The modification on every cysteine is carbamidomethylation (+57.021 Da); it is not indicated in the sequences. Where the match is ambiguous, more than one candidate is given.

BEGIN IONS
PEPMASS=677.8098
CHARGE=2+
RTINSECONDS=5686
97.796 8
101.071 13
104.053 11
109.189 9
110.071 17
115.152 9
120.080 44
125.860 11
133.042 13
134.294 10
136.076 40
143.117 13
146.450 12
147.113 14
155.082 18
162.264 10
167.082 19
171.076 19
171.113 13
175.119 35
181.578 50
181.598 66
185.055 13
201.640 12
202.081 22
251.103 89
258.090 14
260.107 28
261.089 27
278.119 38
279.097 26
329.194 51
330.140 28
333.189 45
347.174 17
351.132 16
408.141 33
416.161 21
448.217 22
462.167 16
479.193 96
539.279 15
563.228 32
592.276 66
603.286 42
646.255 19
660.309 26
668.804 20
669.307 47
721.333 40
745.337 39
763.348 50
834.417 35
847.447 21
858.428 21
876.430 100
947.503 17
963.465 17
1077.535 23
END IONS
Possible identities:
1. TGPCFTVISNQM - firm, 99%
Theoretical neutral mass: 1353.6057 Da
Error: -0.5 ppm
Intensity explained: 43%
Bonds covered: 6 of 11
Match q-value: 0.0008
Protein: Fibrillin-1 (FBN1, P35555)
Protein's organism: Homo sapiens
Termini: one end was not made by the enzyme
Order not fixed by the main ion series: T1-C4, T6-V7, Q11-M12
Fragment matches: 101.071 [imm. Q]; 104.053 [imm. M]; 120.080 [imm. F]; 133.042 [imm. C(cam)]; 260.107 [y2-H2O]; 261.089 [y2-NH3]; 278.119 [y2]; 330.140 [internal SNQ]; 416.161 [b4]; 462.167 [y4-NH3]; 479.193 [y4]; 563.228 [b5]; 592.276 [y5]; 668.804 [prec-H2O²⁺]; 669.307 [prec-NH3²⁺]; 745.337 [b7-H2O]; 763.348 [b7]; 858.428 [b8-H2O]; 876.430 [b8]; 963.465 [b9]

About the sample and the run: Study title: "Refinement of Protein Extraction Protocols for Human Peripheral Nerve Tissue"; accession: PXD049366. Taxon: Homo sapiens. Sample details: material: sural nerve tissue, fresh frozen; extract: 8 M urea, Bioruptor sonication. Protein digestion was performed with trypsin. Note that the data were acquired on Orbitrap Eclipse with HCD fragmentation.